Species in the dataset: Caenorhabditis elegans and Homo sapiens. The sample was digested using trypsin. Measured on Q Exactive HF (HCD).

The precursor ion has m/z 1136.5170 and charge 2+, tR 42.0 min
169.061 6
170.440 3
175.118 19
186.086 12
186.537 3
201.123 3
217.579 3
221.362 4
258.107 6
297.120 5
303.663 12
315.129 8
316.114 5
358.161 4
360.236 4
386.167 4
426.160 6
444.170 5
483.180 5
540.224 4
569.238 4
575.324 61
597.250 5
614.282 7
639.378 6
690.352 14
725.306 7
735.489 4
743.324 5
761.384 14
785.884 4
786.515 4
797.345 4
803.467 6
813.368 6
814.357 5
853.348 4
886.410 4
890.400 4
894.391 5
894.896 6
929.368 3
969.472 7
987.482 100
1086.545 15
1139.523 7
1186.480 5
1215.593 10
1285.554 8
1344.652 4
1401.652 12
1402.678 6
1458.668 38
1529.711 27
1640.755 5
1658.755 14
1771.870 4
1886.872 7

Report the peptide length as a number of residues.
Peptide length = 23 residues.

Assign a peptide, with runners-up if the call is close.
GQEADLEAGGEEVPEAN[Deamidated]GSAGKR (firm)

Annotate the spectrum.
y1 +R = 175.118 | y3 +GK = 360.236 | y6 +GSA = 575.324 | y7 +N[Deamidated] = 690.352 | y8 +A = 761.384 | y10 +PE = 987.482 | y11 +V = 1086.545 | y12 +E = 1215.593 | y13 +E = 1344.652 | y14 +G = 1401.652 | y15 +G = 1458.668 | y16 +A = 1529.711 | y17 +E = 1658.755 | y18 +L = 1771.870 | y18^2 = 886.410 | y19 +D = 1886.872 | b2 +GQ = 186.086 | b3 +E = 315.129 | b4 +A = 386.167 | b6 +DL = 614.282 | b7 +E = 743.324 | b8 +A = 814.357 | b12 = 1186.480 | b13 +V = 1285.554 | y10-H2O = 969.472 | y17-H2O = 1640.755 | b2-NH3 = 169.061 | b3-H2O = 297.120 | b5-H2O = 483.180 | b6-NH3 = 597.250 | b7-H2O = 725.306 | int(QE) = 258.107 | int(EAD) = 316.114 | int(DLE) = 358.161 | int(QEAD) = 444.170

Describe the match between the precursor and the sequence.
The theoretical m/z is 1136.5198, which gives an error of -2.5 ppm.